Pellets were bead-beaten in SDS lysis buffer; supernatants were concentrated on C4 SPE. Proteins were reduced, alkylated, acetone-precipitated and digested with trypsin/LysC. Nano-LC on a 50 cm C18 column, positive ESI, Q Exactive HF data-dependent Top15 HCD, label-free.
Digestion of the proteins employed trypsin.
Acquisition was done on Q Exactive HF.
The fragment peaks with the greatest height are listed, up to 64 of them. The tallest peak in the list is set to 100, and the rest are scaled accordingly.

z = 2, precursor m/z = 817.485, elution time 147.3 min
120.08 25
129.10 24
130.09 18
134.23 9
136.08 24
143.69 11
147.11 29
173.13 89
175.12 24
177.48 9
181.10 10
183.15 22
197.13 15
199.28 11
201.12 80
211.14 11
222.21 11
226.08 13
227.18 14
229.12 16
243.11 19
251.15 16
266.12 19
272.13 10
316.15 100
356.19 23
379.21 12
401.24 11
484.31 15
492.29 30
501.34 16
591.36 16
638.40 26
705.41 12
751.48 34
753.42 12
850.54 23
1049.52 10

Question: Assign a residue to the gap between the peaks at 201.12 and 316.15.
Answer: Taking the difference yields 115.03, in agreement with aspartate (D), residue mass 115.03.

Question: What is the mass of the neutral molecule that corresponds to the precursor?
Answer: Subtract 1.00728 from the m/z and multiply the result by 2: 1632.955 Da.

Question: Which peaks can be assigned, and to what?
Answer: 316.15 (b3+); 173.13 (a2+); 201.12 (b2+); 751.48 (y6+); 492.29 (LHQL internal); 147.11 (y1+); 638.40 (y5+); 129.10 (y1-H2O+); 850.54 (y7+); 356.19 (INQ internal); 243.11 (NQ internal); 266.12 (HQ internal); 130.09 (y1-NH3+); 501.34 (y4+); 251.15 (LH internal); 229.12 (LD internal); 484.31 (y4-NH3+); 227.18 (LI internal); 379.21 (LHQ internal)

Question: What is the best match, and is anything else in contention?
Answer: SLDINQLVLHQLIK
Estimated confidence: 99%

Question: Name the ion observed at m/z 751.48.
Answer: m/z 751.48 is identified as y6+, representing the last 6 residues (LHQLIK), charge 1+.